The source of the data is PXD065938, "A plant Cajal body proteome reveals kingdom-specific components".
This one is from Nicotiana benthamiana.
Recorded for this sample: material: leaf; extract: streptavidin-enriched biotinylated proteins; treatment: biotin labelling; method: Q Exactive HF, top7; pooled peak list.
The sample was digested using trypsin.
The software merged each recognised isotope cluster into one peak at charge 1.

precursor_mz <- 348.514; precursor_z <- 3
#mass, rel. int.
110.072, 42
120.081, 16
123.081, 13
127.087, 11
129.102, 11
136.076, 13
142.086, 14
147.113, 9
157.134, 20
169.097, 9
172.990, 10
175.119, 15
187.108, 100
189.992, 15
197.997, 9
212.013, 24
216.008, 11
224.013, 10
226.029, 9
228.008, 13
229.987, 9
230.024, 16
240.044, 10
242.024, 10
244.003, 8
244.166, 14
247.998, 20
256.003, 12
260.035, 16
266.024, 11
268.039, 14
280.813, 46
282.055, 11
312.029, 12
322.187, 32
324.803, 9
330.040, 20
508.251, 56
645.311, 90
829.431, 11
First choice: DVALHGEFR (99%)
Formula: C46H70N14O14
Theoretical neutral mass: 1042.5196 Da
Matched intensity: 45%
Bond coverage: 5 of 8
Neutral mass: 1042.520 Da
Residues whose order the peaks leave open: D1-V2, A3-L4, G6-E7
What each peak is: 187.108 -> a2, 645.311 -> y5, 508.251 -> y4, 110.072 -> Imm-H, 322.187 -> y2, 120.081 -> Imm-F, 175.119 -> y1, 829.431 -> y7